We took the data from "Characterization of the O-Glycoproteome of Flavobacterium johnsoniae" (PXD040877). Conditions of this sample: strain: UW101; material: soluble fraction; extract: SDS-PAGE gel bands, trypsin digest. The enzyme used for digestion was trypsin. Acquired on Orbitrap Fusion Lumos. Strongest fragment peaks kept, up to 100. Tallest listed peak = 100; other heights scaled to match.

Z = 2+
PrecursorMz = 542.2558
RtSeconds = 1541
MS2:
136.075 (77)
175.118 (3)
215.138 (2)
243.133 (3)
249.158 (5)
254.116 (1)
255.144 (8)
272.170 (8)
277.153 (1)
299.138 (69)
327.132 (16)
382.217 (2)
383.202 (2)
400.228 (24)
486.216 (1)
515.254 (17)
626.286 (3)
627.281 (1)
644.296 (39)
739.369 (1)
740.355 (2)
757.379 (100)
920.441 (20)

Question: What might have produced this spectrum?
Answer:
1. YYLEDQPR [99%]

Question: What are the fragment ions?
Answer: 757.379 -> y6+; 136.075 -> imm. Y; 299.138 -> a2+; 644.296 -> y5+; 400.228 -> y3+; 920.441 -> y7+; 515.254 -> y4+; 327.132 -> b2+; 255.144 -> y2-NH3+; 272.170 -> y2+; 249.158 -> int. YL-CO; 626.286 -> y5-H2O+; 243.133 -> int. LE; 175.118 -> y1+; 383.202 -> y3-NH3+; 382.217 -> y3-H2O+; 740.355 -> y6-NH3+; 215.138 -> int. LE-CO; 277.153 -> int. YL; 739.369 -> y6-H2O+; 486.216 -> int. LEDQ